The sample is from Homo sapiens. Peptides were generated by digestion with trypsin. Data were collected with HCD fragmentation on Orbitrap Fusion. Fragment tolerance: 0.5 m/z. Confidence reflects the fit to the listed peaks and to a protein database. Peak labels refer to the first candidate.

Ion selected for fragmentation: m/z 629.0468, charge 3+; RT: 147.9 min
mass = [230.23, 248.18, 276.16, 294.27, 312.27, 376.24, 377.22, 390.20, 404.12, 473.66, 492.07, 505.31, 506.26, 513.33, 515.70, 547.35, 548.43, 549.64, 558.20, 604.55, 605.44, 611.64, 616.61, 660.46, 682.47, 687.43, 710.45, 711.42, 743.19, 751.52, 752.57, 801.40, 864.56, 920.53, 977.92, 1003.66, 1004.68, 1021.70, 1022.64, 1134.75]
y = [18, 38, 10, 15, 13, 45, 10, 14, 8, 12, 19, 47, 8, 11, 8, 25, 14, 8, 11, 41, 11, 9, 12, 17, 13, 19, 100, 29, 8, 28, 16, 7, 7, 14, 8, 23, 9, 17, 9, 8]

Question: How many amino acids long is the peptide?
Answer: Length: 12 residues.

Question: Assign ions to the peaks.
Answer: 376.24 y1; 505.31 y2; 604.55 y3; 751.52 y4; 864.56 y5; 547.35 b3; 710.45 b4; 920.53 b6; 1021.70 b7; 1134.75 b8; 506.26 y2 iso1; 605.44 y3 iso1; 711.42 b4 iso1; 752.57 y4 iso1; 1022.64 b7 iso1

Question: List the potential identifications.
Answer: [+229.1629]-FIGYPITLFVEK[+229.1629]
Posterior probability: 0.99

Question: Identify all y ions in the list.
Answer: y1, y2, y3, y4 and y5.

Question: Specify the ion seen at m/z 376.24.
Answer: The peak at m/z 376.24 is assigned to y1, which represents the last residue (K), charge 1+.